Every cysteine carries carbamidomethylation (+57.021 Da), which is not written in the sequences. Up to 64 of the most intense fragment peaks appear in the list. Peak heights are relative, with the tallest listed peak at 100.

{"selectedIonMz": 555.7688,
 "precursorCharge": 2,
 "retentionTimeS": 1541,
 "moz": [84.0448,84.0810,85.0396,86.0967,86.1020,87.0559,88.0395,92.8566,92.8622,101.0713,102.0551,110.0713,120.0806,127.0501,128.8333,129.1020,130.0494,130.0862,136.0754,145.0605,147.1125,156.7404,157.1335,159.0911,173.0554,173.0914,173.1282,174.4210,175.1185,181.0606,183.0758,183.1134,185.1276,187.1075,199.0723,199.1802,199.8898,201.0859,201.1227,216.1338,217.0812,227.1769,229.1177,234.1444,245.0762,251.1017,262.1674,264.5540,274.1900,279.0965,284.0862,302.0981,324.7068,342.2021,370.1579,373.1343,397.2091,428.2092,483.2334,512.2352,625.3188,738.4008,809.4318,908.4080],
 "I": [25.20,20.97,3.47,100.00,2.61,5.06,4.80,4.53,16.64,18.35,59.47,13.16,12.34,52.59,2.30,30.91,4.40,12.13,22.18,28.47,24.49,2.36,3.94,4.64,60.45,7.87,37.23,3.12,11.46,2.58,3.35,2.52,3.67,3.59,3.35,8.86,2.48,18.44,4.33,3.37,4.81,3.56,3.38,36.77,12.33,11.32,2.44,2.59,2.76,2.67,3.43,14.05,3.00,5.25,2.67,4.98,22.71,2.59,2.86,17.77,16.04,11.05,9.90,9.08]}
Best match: GDEALIDYSK
Est. probability: 99%
Formula: C48H75N11O19
Precursor error: -0.9 ppm
Matched intensity: 72%
Bonds covered: 8 of 9
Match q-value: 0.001
Measured neutral mass: 1109.523 Da
Peak labels: 86.0967 is imm L/I, 173.0554 is b2, 102.0551 is imm E, 234.1444 is y2, 129.1020 is y1-H2O, 145.0605 is a2, 84.0448 is imm E-H2O, 147.1125 is y1, 397.2091 is y3, 136.0754 is imm Y, 84.0810 is imm K-NH3, 201.0859 is int EA, 512.2352 is y4, 625.3188 is y5, 302.0981 is b3, 245.0762 is int DE, 130.0862 is y1-NH3, 251.1017 is int YS, 738.4008 is y6, 809.4318 is y7, 199.1802 is int LI-CO, 173.0914 is int EA-CO, 342.2021 is int LID, 373.1343 is b4, 217.0812 is int DE-CO, 88.0395 is imm D, 201.1227 is int ID-CO, 157.1335 is int AL-CO, 185.1276 is int AL, 227.1769 is int LI, 284.0862 is b3-H2O, 229.1177 is int ID, 216.1338 is y2-H2O, 183.0758 is int EA-H2O, 279.0965 is int DY

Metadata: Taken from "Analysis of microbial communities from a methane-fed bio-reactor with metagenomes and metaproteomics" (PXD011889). Conditions of this sample: organism: bioreactor microbial community (Methylocystis, Pseudoxanthomonas, Meiothermus); treatment: methane with selenate as electron acceptor. The proteins had been digested by trypsin. For these measurements the instrument was Q Exactive Plus and fragmentation was done by HCD.